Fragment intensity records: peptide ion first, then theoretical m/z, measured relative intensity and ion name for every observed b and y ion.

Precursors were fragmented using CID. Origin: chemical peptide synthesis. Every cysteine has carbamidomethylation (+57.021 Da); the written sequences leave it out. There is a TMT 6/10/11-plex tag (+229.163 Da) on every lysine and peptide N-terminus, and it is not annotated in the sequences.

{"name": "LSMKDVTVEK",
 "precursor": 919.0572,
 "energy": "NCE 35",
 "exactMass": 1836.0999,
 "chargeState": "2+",
 "MZ": [343.254, 376.276, 430.286, 505.318, 517.309, 561.327, 566.844, 604.387, 617.367, 638.897, 666.902, 704.418, 705.434, 731.423, 747.934, 804.503, 1033.612, 1132.680, 1233.728, 1276.788, 1332.796, 1407.828, 1461.839, 1494.860],
 "ab": [9, 37, 6, 24, 12, 5, 2, 14, 7, 4, 7, 11, 23, 18, 40, 94, 100, 19, 12, 8, 17, 4, 30, 18],
 "assignment": ["b1", "y1", "b2", "y2", "b5^2", "b3", "b6^2", "y3", "b7^2", "y7^2", "b8^2", "y8^2", "y4", "b9^2", "y9^2", "y5", "b5", "b6", "b7", "y7", "b8", "y8", "b9", "y9"]}

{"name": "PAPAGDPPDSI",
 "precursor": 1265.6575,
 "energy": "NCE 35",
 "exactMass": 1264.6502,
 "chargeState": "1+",
 "MZ": [398.260, 528.266, 566.350, 623.371, 738.398, 868.405, 1047.531, 1134.563],
 "ab": [4, 6, 2, 2, 100, 3, 19, 2],
 "assignment": ["b2", "y5", "b4", "b5", "b6", "y9", "b9", "b10"]}

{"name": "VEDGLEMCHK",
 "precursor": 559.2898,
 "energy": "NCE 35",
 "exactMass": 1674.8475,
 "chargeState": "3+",
 "MZ": [188.642, 257.171, 329.239, 337.186, 376.276, 402.707, 458.281, 467.228, 513.335, 523.770, 552.281, 573.308, 609.794, 630.330, 650.797, 673.365, 674.315, 743.414, 804.406, 872.456, 933.448, 1003.497, 1163.527],
 "ab": [3, 38, 14, 24, 90, 45, 25, 14, 100, 11, 41, 53, 7, 28, 22, 45, 21, 38, 14, 87, 2, 32, 19],
 "assignment": ["y1^2", "y2^2", "b1", "y3^2", "y1", "y4^2", "b2", "y5^2", "y2", "y6^2", "y7^2", "b3", "y8^2", "b4", "b9^2", "y3", "y9^2", "b5", "y4", "b6", "y5", "b7", "b8"]}

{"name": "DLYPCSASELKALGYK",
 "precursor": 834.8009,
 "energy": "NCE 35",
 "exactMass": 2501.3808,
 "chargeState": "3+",
 "MZ": [345.197, 376.276, 458.281, 539.339, 569.373, 596.361, 621.345, 625.915, 690.437, 709.445, 718.397, 733.953, 769.471, 780.482, 812.987, 861.960, 878.428, 893.003, 897.479, 941.529, 954.021, 965.460, 982.532, 1023.061, 1036.497, 1064.063, 1079.603, 1123.529, 1137.740, 1250.824, 1252.572, 1365.656, 1379.866, 1466.898],
 "ab": [27, 10, 28, 8, 5, 31, 54, 16, 4, 19, 1, 6, 5, 24, 6, 22, 3, 4, 22, 100, 19, 3, 15, 36, 4, 13, 29, 2, 21, 4, 8, 3, 2, 2],
 "assignment": ["b1", "y1", "b2", "y2", "y6^2", "y3", "b3", "y7^2", "y8^2", "y4", "b4", "y9^2", "y10^2", "y5", "y11^2", "b11^2", "b5", "y12^2", "b12^2", "y13^2", "b13^2", "b6", "b14^2", "y14^2", "b7", "b15^2", "y15^2", "b8", "y6", "y7", "b9", "b10", "y8", "y9"]}

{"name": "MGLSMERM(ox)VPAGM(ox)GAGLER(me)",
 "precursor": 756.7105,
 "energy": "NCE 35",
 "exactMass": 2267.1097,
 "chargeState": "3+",
 "MZ": [280.164, 308.674, 318.177, 361.211, 418.232, 431.261, 446.221, 488.283, 494.748, 517.770, 531.316, 544.282, 559.320, 591.288, 616.341, 617.800, 618.348, 640.822, 689.348, 695.850, 724.867, 749.389, 760.371, 763.377, 820.398, 825.892, 826.895, 855.406, 869.408, 878.431, 890.924, 891.435, 919.435, 925.950, 954.460, 975.977, 988.488, 1034.532, 1040.499, 1087.556, 1234.592, 1280.636, 1519.736],
 "ab": [1, 1, 1, 14, 7, 2, 1, 8, 22, 45, 18, 4, 13, 25, 15, 11, 15, 57, 10, 36, 88, 6, 2, 3, 7, 7, 22, 8, 13, 46, 30, 15, 21, 21, 30, 46, 73, 5, 100, 13, 7, 8, 2],
 "assignment": ["y5^2", "y6^2", "y2", "b1", "b2", "y3", "y9^2", "y4", "y10^2", "b7^2", "b3", "y11^2", "y5", "b8^2", "y6", "y12^2", "b4", "b9^2", "b10^2", "y13^2", "b11^2", "b5", "y14^2", "y7", "y8", "y15^2", "b13^2", "b14^2", "y16^2", "b6", "b15^2", "y9", "b16^2", "y17^2", "y18^2", "b17^2", "y10", "b7", "b18^2", "y11", "y12", "b9", "y14"]}